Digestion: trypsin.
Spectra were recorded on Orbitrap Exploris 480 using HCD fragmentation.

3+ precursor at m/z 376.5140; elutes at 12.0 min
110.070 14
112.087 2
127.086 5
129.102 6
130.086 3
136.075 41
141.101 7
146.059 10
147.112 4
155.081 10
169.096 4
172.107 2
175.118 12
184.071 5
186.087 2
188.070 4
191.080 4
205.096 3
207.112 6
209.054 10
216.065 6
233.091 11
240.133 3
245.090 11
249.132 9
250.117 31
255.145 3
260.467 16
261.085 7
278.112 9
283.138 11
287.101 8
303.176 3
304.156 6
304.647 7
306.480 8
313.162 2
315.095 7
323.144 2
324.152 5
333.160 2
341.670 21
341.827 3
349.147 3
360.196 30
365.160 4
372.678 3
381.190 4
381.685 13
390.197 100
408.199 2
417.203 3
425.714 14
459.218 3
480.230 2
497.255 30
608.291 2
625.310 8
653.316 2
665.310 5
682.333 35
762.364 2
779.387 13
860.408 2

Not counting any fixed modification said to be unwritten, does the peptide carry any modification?
Nope.

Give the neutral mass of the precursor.
Taking the proton mass 1.00728 off the m/z and then multiplying by 3 gives 1126.520 Da.

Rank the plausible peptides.
1. NYAPGQHGQR, secure

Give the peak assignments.
175.118 (y1 +R), 303.176 (y2 +Q), 360.196 (y3 +G), 497.255 (y4 +H), 249.132 (y4²⁺), 625.310 (y5 +Q), 313.162 (y5²⁺), 682.333 (y6 +G), 341.670 (y6²⁺), 779.387 (y7 +P), 390.197 (y7²⁺), 260.467 (y7³⁺), 425.714 (y8²⁺ +A), 278.112 (b2 +NY), 349.147 (b3 +A), 480.230 (y4-NH3), 608.291 (y5-NH3), 304.647 (y5-NH3²⁺), 665.310 (y6-NH3), 333.160 (y6-NH3²⁺), 762.364 (y7-NH3), 381.685 (y7-NH3²⁺), 417.203 (y8-NH3²⁺), 261.085 (b2-NH3), 250.117 (a2), 127.086 (internal-PG-CO), 141.101 (internal-AP-CO), 155.081 (internal-PG), 169.096 (internal-AP), 186.087 (internal-GQ), 283.138 (internal-PGQ), 323.144 (internal-GQH), 110.070 (Imm-H), 112.087 (Imm-R-NH3), 136.075 (Imm-Y)